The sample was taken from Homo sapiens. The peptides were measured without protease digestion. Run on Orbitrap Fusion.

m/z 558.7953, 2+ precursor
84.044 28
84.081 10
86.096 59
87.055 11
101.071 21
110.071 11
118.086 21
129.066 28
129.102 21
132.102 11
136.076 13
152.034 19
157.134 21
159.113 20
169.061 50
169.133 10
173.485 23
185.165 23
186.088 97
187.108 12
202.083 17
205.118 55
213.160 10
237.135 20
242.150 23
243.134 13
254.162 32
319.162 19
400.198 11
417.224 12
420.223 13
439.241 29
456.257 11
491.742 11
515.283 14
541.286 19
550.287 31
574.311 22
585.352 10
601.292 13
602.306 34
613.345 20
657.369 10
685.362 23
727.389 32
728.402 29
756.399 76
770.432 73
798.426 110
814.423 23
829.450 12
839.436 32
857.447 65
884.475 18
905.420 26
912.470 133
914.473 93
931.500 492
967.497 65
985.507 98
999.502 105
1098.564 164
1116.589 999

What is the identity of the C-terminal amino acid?
Valine, symbol V.

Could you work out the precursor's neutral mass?
Using (m/z − 1.00728) × 2, the mass is 1115.576 Da.

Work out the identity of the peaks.
y1 +V = 118.086, y2 +S = 205.118, y3 +N = 319.162, y5 +PV = 515.283, y8 +PRY = 931.500, b2 +GQ = 186.088, b4 +PR = 439.241, b5 +Y = 602.306, b7 +PV = 798.426, b8 +N = 912.470, b9 +S = 999.502, y2-H2O = 187.108, y8-NH3 = 914.473, b2-NH3 = 169.061, b9-NH3++ = 491.742, a5 = 574.311, a7 = 770.432, a8 = 884.475, int. PRY = 417.224, int. PRYPV = 613.345, int. PRYPVN = 727.389, Imm-Q-NH3 = 84.044, Imm-N = 87.055, Imm-Q = 101.071, Imm-Y = 136.076

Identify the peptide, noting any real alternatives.
GQPRYPVNSV
Certainty: near certain, 99%
Could also be: nothing close
Probably mixed in: ALDRQTATQL/2 at m/z 558.81, with y1 = 132.102, b4 = 456.257, b6 = 685.362, b7 = 756.399, b8 = 857.447, b9 = 985.507